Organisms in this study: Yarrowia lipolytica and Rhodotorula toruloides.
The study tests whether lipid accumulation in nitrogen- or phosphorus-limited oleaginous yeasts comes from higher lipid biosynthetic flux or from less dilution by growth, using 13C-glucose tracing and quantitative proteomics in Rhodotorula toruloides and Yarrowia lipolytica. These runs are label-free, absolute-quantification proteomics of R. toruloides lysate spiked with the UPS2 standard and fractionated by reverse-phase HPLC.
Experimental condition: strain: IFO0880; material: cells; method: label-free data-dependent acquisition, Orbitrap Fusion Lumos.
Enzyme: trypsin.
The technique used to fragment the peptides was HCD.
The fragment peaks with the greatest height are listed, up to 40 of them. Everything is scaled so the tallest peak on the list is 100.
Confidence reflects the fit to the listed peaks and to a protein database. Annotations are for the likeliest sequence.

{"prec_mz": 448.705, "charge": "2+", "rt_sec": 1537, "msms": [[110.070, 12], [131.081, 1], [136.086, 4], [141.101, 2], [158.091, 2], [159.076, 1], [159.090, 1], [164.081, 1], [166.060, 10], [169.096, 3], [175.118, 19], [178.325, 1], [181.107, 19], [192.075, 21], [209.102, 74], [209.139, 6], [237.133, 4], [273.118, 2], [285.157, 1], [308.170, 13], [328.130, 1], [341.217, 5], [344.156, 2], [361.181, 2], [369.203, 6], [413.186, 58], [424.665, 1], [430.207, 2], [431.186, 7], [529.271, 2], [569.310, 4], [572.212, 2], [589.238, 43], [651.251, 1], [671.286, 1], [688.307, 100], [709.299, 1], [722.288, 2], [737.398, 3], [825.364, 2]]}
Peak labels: 175.118 y1; 361.181 y3; 589.238 y4; 688.307 y5; 825.364 y6; 413.186 y6^2; 209.102 b2; 308.170 b3; 722.288 b6; 158.091 y1-NH3; 273.118 y2-NH3; 344.156 y3-NH3; 572.212 y4-NH3; 671.286 y5-NH3; 181.107 a2; 209.139 internal HV-CO; 237.133 internal HV; 328.130 internal VC(nem); 110.070 immonium H
Ranked matches: {"AHVC(nem)ADR": "secure"}
Modifications: N-ethylmaleimide on C4
Formula: C36H57N13O12S
Calculated monoisotopic mass: 895.3970 Da
Explained intensity: 82%
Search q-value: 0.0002
Order not shown by the fragments: A5-D6